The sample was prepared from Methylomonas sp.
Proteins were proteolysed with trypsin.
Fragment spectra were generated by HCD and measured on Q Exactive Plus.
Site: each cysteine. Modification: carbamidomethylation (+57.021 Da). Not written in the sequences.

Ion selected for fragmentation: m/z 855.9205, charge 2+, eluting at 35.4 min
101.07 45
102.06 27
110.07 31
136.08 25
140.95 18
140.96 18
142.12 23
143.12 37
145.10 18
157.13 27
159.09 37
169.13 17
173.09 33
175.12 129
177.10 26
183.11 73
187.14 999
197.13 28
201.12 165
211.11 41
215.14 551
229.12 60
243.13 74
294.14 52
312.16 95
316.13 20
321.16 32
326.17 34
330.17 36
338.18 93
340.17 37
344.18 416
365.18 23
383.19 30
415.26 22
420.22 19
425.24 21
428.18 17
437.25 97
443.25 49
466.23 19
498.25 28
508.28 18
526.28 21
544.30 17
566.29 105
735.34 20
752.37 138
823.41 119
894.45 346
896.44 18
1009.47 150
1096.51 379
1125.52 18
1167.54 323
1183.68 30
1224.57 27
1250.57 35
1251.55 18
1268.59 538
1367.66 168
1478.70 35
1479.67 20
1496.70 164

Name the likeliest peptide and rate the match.
TIEVTASDAAWEVYR
Match probability: 0.99

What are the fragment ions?
mz,ion
102.06,Imm-E
136.08,Imm-Y
145.10,internal TA-CO
159.09,Imm-W
173.09,internal TA
175.12,y1+
183.11,internal VT-H2O
187.14,a2+
197.13,b2-H2O+
201.12,internal VT
211.11,internal EV-H2O
215.14,b2+
229.12,internal EV
243.13,internal IE
312.16,internal EVT-H2O
316.13,internal WE
321.16,y2-NH3+
326.17,b3-H2O+
330.17,internal EVT
338.18,y2+
344.18,b3+
415.26,a4+
420.22,y3-NH3+
425.24,b4-H2O+
437.25,y3+
443.25,b4+
526.28,b5-H2O+
544.30,b5+
566.29,y4+
735.34,y5-NH3+
752.37,y5+
823.41,y6+
894.45,y7+
1009.47,y8+
1096.51,y9+
1167.54,y10+
1250.57,y11-H2O+
1251.55,y11-NH3+
1268.59,y11+
1367.66,y12+
1478.70,y13-H2O+
1479.67,y13-NH3+
1496.70,y13+